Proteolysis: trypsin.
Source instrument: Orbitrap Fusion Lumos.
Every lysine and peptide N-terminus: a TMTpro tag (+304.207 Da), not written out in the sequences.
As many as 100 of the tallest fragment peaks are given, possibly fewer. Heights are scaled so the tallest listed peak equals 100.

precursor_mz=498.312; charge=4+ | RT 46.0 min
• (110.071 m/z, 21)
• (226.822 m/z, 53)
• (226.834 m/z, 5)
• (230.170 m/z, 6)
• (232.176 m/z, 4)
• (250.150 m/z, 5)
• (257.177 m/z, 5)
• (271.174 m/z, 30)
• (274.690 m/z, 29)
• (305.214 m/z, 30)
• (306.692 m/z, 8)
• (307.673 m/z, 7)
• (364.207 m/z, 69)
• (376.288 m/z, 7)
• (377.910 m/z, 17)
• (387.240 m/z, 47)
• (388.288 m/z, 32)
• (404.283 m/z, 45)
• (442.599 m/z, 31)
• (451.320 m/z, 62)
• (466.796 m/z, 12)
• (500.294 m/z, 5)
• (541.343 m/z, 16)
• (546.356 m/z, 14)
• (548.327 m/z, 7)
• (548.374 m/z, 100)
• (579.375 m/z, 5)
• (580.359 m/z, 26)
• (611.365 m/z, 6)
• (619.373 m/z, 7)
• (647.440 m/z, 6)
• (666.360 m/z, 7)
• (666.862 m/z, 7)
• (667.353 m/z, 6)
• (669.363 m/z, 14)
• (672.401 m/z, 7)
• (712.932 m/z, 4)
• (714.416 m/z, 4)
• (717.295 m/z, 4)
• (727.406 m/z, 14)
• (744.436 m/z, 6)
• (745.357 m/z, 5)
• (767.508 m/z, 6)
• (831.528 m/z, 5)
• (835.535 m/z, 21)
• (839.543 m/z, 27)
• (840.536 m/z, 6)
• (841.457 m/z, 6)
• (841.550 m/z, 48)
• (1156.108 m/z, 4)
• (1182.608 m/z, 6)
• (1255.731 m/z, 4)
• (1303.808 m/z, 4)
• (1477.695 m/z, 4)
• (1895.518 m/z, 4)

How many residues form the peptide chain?
A total of 10 residues.

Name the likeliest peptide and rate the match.
VHADKPSVPK (high, 99%)

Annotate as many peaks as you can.
451.320	y1
548.374	y2
274.690	y2²⁺
647.440	y3
831.528	y5
404.283	b1
541.343	b2
271.174	b2²⁺
306.692	b3²⁺
727.406	b4
364.207	b4²⁺
580.359	b5²⁺
387.240	b5³⁺
672.401	b7²⁺
712.932	b8-H2O²⁺
376.288	a1
619.373	internal ADK
110.071	H immonium
305.214	tag ion

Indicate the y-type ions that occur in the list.
y1, y2, y3 and y5.

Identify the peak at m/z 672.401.
The peak at m/z 672.401 comes from b7²⁺, that is, the first 7 residues (VHADKPS), charge 2+.

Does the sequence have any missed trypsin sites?
None.

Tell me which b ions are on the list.
b1, b2, b3, b4, b5 and b7.